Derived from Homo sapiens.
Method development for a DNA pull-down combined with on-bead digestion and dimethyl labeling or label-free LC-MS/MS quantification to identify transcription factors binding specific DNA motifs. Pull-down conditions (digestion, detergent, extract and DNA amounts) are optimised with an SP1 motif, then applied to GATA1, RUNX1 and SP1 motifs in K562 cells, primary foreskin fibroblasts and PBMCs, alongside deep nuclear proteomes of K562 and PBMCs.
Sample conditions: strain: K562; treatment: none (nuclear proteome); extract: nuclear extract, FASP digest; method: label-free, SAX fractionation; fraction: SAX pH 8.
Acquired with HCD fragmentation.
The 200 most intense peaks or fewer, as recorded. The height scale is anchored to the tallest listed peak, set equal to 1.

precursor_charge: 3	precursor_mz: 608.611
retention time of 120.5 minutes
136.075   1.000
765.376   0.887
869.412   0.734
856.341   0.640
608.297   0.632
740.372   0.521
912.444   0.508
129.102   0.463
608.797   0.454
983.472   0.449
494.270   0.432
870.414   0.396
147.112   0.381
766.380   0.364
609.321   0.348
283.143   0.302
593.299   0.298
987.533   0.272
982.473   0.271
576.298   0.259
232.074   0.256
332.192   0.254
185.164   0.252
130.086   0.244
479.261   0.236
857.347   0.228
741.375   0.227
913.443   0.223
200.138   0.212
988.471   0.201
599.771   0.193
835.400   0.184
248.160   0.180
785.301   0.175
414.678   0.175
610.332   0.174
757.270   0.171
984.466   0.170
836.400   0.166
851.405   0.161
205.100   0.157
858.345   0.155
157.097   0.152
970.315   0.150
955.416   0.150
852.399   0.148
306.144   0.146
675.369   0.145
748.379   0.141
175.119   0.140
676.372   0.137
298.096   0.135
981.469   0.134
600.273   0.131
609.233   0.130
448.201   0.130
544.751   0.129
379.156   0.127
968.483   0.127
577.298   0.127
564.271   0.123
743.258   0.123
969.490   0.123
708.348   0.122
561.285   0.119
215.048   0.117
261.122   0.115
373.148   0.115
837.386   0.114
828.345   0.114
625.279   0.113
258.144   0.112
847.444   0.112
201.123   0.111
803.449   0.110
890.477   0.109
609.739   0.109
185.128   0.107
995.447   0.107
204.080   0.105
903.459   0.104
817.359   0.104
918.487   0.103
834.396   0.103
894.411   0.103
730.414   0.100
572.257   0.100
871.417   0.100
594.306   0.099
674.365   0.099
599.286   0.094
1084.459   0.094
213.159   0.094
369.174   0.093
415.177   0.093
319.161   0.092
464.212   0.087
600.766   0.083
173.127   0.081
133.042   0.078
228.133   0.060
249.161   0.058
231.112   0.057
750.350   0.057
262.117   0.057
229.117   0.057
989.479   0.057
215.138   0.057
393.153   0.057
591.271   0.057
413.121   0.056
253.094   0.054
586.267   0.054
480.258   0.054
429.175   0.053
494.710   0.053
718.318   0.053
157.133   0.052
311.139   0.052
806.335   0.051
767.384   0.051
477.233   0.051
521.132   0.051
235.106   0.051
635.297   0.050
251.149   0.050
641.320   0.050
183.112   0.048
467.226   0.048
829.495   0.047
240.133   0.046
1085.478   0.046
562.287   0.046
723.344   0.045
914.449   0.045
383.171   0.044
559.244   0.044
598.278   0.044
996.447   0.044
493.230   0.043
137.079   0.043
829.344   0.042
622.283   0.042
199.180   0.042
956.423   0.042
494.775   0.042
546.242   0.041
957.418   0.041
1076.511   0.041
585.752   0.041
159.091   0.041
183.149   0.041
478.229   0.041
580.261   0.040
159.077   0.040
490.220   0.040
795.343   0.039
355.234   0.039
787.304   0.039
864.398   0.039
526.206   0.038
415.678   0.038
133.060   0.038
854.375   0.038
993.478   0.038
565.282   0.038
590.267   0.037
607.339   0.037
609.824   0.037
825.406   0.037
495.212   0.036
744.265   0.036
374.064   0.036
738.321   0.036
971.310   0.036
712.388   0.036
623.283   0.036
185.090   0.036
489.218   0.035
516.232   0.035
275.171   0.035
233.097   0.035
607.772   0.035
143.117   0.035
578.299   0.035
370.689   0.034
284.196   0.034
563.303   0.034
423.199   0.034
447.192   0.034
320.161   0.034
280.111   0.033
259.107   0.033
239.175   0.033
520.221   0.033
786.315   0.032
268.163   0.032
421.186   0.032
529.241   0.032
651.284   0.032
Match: VLC[+57.0215]HN[+0.9840]C[+57.0215]AVEFNFGQK, probability 99%
Mods: carbamidomethylation on C3, deamidation on N5 and carbamidomethylation on C6
Explained intensity: 29%
Measured neutral mass: 1822.811 Da
Peak assignments: y1 = 147.11 | y2 = 275.17 | y3 = 332.19 | y4 = 479.26 | y4^2 = 240.13 | y5 = 593.30 | y6 = 740.37 | y6^2 = 370.69 | y7 = 869.41 | y8 = 968.48 | y13^2 = 806.34 | b2 = 213.16 | b5 = 625.28 | b6 = 785.30 | b6^2 = 393.15 | b7 = 856.34 | b8 = 955.42 | b9 = 1084.46 | y1-18 = 129.10 | y1-17 = 130.09 | y2-17 = 258.14 | y6-17 = 723.34 | y7-18 = 851.41 | y10-18^2 = 591.27 | y14-17^2 = 854.38 | a2 = 185.16 | a7 = 828.35 | internal C[+57.0215]HN[+0.9840] = 413.12 | internal LC[+57.0215]HN[+0.9840] = 526.21 | immonium C(cam) = 133.04 | y5 iso1 = 594.31 | y6 iso1 = 741.38 | a7 iso1 = 829.34 | b7 iso1 = 857.35 | b7 iso2 = 858.35 | y7 iso1 = 870.41 | y7 iso2 = 871.42 | b8 iso1 = 956.42 | b8 iso2 = 957.42 | y8 iso1 = 969.49